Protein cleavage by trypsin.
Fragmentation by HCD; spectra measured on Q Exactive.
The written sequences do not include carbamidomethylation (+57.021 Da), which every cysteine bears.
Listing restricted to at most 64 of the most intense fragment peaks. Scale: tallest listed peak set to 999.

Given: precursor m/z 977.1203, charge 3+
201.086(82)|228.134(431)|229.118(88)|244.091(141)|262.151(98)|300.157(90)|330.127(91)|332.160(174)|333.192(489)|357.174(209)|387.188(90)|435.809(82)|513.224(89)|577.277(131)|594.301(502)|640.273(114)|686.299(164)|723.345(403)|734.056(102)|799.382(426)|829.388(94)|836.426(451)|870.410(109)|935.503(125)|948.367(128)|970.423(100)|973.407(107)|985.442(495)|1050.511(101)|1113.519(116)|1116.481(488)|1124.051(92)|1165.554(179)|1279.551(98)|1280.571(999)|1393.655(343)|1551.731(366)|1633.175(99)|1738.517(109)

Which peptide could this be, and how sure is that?
NLEEEALADMYVSAIDDDVLENFWK - 0.99

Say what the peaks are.
| m/z | ion |
|---|---|
| 201.086 | internal EA |
| 228.134 | b2 |
| 229.118 | internal ID |
| 244.091 | internal EN |
| 300.157 | internal LAD |
| 330.127 | internal EEA |
| 333.192 | y2 |
| 357.174 | b3 |
| 387.188 | internal SAID |
| 577.277 | y4-NH3 |
| 594.301 | y4 |
| 686.299 | b6 |
| 723.345 | y5 |
| 799.382 | b7 |
| 836.426 | y6 |
| 870.410 | b8 |
| 935.503 | y7 |
| 985.442 | b9 |
| 1050.511 | y8 |
| 1113.519 | y19-H2O^2+ |
| 1116.481 | b10 |
| 1165.554 | y9 |
| 1279.551 | b11 |
| 1280.571 | y10 |
| 1393.655 | y11 |
| 1551.731 | y13 |

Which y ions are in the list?
y2, y4, y5, y6, y7, y8, y9, y10, y11 and y13.

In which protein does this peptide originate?
glutathione transferase (TRIADDRAFT_63522, B3RM22, Trichoplax adhaerens), residues 80 to 104.

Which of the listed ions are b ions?
b2, b3, b6, b7, b8, b9, b10 and b11.

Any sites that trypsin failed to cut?
Count: 0.